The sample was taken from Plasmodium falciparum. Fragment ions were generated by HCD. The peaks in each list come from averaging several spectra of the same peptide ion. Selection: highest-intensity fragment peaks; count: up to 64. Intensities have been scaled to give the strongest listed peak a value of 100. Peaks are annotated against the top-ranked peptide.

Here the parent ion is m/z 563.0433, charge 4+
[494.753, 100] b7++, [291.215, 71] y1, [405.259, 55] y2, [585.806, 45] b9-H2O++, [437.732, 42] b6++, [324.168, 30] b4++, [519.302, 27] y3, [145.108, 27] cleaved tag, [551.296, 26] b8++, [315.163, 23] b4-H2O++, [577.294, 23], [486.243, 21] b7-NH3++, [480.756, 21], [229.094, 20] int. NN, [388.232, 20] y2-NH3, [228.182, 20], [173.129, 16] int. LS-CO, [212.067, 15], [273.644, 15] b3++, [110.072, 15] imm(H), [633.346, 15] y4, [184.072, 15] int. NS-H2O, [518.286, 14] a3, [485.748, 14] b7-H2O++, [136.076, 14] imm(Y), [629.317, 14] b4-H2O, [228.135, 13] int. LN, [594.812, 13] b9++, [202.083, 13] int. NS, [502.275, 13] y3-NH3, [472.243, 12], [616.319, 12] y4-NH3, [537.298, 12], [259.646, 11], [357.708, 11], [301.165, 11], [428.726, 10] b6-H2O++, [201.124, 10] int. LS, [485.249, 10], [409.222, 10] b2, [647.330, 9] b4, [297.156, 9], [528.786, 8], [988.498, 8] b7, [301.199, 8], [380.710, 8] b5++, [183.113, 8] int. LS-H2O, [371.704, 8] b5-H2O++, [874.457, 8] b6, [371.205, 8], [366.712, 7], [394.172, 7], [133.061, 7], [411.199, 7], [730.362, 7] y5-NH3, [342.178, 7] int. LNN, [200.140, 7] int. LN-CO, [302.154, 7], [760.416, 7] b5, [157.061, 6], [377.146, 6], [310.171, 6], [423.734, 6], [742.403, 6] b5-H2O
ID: [iTRAQ4plex]-TYHTLNNLSLNSNNNNK[iTRAQ4plex], probability 0.99
Elemental formula: C89[13C]6H153N29[15N]2O32; Calculated mass: 2248.1440 Da; Explained intensity: 77%; Order not shown by the fragments: T1-Y2, L10-N13